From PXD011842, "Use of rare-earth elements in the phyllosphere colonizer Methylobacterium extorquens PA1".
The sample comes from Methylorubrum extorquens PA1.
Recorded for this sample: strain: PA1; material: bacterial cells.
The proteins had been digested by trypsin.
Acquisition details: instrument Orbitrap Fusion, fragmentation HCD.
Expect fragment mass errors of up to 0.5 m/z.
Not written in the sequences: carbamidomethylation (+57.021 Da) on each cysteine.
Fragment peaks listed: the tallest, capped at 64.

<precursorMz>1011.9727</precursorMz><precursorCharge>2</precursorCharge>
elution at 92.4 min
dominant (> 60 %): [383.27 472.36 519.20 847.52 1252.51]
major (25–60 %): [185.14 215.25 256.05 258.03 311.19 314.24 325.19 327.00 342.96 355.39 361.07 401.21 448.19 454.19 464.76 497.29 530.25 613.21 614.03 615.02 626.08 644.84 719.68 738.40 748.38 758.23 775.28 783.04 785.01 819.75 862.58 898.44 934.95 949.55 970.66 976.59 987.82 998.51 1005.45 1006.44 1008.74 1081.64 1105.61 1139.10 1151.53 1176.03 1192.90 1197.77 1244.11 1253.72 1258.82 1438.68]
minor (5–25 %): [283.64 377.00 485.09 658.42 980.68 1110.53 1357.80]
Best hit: IESALAWFEEQAEASGER
Posterior probability: 0.98
Runners-up: none found
Modified residues: none; Formula: C88H131N23O32; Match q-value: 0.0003; Source protein: Glutathione S-transferase (KEC54_18945, A0AAX3WCE3); Protein positions: 134-151; Residues the ladder does not order: I1-A4, L5-A6, Q11-E13, G16-R18
Ion assignments:
1252.51,y11
383.27,b4-H2O
519.20,y5
847.52,y8
976.59,y9
448.19,y4
1438.68,y12
1105.61,y10
401.21,b4
719.68,y12 2+ or y7
215.25,a2
361.07,y3
1357.80,b12-H2O